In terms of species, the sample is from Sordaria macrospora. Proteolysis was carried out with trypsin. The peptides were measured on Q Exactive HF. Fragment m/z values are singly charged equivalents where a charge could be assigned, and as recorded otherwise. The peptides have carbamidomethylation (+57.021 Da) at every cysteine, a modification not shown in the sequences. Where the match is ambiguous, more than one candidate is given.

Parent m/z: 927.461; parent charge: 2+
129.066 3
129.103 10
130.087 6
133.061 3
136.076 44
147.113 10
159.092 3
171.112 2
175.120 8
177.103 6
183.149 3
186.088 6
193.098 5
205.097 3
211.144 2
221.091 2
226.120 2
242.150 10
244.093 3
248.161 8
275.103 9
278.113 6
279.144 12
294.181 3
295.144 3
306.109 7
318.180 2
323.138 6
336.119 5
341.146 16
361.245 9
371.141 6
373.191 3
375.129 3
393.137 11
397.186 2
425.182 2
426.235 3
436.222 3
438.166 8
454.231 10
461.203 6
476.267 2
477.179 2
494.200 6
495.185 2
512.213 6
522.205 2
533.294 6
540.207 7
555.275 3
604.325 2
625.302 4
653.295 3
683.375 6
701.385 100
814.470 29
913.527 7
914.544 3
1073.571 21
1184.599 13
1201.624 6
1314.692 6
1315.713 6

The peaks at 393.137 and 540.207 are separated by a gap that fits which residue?
Between the peaks lies a gap of 147.070, matching phenylalanine (F), for which the residue mass is 147.068.

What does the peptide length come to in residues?
It contains 17 residues.

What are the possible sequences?
DGYGFLQCVLPAGDLTK
Assignment confidence: near certain, 99%

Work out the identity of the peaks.
- internal AG, 129.066
- y1-H2O, 129.103
- y1-NH3, 130.087
- Y immonium, 136.076
- y1, 147.113
- internal GF-CO, 177.103
- internal LP-CO, 183.149
- internal GY-CO, 193.098
- internal GF, 205.097
- internal LP, 211.144
- internal GY, 221.091
- internal PAG, 226.120
- internal LQ, 242.150
- internal AGD, 244.093
- y2, 248.161
- internal GYG, 278.113
- internal GFL, 318.180
- b3, 336.119
- internal PAGD, 341.146
- y3, 361.245
- internal CVL, 373.191
- b4-H2O, 375.129
- b4, 393.137
- internal GYGF, 425.182
- internal PAGDL, 454.231
- y4, 476.267
- a5, 512.213
- b5-H2O, 522.205
- y5, 533.294
- b5, 540.207
- internal PAGDLT, 555.275
- y6, 604.325
- a6, 625.302
- b6, 653.295
- y7-H2O, 683.375
- y7, 701.385
- y8, 814.470
- y9, 913.527
- y10, 1073.571
- y11-NH3, 1184.599
- y11, 1201.624
- y12, 1314.692

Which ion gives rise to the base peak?
Ion: y7. m/z: 701.385. Corresponds to the last 7 residues (PAGDLTK), charge 1+.

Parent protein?
asparagine--tRNA ligase (SMACR_02218, A0A8S8ZUV0), residues 176 to 192.

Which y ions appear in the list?
y1, y2, y3, y4, y5, y6, y7, y8, y9, y10, y11 and y12.